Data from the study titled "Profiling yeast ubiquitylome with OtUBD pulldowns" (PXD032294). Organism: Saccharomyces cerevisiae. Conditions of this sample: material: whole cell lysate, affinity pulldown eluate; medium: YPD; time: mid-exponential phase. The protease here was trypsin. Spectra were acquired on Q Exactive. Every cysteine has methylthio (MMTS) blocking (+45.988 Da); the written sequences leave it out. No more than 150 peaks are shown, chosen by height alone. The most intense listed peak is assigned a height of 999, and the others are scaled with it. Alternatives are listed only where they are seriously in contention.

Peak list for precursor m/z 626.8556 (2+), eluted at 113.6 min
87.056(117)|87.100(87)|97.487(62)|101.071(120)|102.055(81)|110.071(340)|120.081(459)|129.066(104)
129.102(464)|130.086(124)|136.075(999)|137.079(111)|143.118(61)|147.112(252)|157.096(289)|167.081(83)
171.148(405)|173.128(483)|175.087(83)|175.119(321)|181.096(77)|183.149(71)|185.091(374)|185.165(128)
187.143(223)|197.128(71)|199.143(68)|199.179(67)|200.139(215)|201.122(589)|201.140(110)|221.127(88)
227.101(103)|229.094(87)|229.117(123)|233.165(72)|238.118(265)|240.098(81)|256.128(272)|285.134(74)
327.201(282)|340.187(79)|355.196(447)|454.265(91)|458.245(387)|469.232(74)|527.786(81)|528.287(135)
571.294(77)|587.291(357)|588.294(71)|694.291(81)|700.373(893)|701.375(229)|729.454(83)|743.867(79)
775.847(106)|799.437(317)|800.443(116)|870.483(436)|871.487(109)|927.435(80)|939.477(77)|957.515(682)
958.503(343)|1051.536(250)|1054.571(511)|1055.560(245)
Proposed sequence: VVPSAVIEPWR, near certain
Precursor neutral mass: 1251.697 Da | Order not shown by the fragments: P9-W10
Peak identities:
y1 +R: 175.119
y3 +PW: 458.245
y4 +E: 587.291
y5 +I: 700.373
y6 +V: 799.437
y7 +A: 870.483
y8 +S: 957.515
y9 +P: 1054.571
y9++: 527.786
b2 +VV: 199.143
b5 +PSA: 454.265
a2: 171.148
internal-PSA-H2O: 238.118
internal-PSA: 256.128
internal-IEP: 340.187
internal-VPSA: 355.196
E immonium: 102.055
y4 isotope: 588.294
y5 isotope: 701.375
y6 isotope: 800.443
y7 isotope: 871.487